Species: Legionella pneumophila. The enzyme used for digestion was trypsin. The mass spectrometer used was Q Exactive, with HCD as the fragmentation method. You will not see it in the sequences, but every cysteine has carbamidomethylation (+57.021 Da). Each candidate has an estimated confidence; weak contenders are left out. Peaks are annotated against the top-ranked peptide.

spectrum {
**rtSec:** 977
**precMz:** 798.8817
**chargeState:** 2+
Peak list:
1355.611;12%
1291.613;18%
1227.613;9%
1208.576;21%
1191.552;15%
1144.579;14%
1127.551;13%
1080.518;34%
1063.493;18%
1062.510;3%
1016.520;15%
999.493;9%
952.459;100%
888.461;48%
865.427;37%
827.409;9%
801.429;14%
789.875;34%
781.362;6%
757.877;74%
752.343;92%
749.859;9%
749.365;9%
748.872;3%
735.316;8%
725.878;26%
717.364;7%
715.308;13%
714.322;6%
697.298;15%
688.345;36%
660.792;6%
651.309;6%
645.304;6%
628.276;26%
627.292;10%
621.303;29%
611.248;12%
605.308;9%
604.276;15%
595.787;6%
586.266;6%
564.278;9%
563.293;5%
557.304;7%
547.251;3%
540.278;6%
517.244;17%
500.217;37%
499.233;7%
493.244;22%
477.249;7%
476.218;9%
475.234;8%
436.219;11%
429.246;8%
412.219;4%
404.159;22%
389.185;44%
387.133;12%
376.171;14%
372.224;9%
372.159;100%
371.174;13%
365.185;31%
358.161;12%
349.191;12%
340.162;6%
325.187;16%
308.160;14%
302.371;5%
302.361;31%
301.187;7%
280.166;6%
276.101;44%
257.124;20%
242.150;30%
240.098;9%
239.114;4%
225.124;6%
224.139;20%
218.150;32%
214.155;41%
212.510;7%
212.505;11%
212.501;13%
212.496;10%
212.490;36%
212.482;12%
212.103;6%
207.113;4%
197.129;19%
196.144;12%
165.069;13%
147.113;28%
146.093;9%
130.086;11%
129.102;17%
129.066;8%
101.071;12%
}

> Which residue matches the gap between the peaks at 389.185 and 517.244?
The separation is 128.059, consistent with glutamine (Q) at residue mass 128.059.

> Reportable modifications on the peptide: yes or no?
Yes. Modification list: oxidation on M3 and oxidation on M11.

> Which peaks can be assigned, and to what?
101.071 a1+; 129.102 y1-H2O+; 130.086 y1-NH3+; 147.113 y1+; 214.155 a2+; 218.150 y2+; 224.139 b2-H2O+; 225.124 b2-NH3+; 242.150 b2+; 257.124 int(QQ); 276.101 int(M(ox)Q); 301.187 y3-CH4SO+; 325.187 b3-CH4SO+; 365.185 y3+; 371.174 b3-H2O+; 372.159 b3-NH3+; 389.185 b3+; 404.159 int(M(ox)QQ); 429.246 y4-CH4SO+; 475.234 y4-H2O+; 476.218 y4-NH3+; 493.244 y4+; 499.233 b4-H2O+; 500.217 b4-NH3+; 517.244 b4+; 557.304 y5-CH4SO+; 595.787 y10-H2O++; 604.276 y5-NH3+; 621.303 y5+; 627.292 b5-H2O+; 628.276 b5-NH3+; 645.304 b5+; 688.345 y6-CH4SO+; 714.322 b6-H2O+; 715.308 b6-NH3+; 735.316 y6-NH3+; 752.343 y6+; 789.875 precursor-H2O++; 801.429 y7-CH4SO+; 827.409 b7-H2O+; 865.427 y7+; 888.461 y8-CH4SO+; 952.459 y8+; 1016.520 y9-CH4SO+; 1062.510 y9-H2O+; 1063.493 y9-NH3+; 1080.518 y9+; 1144.579 y10-CH4SO+; 1191.552 y10-NH3+; 1208.576 y10+; 1291.613 y11-CH4SO+; 1355.611 y11+

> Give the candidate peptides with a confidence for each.
QLM(ox)QQSIMQQM(ox)AK (99%)

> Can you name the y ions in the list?
y1, y2, y3, y4, y5, y6, y7, y8, y9, y10 and y11.

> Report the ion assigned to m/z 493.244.
m/z 493.244 = y4+; the last 4 residues (QMAK), charge 1+.

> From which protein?
DUF945 domain-containing protein (JBK99_07375, A0A4V4P5E0), residues 402 to 414 (not unique: other genes encoding it, 6).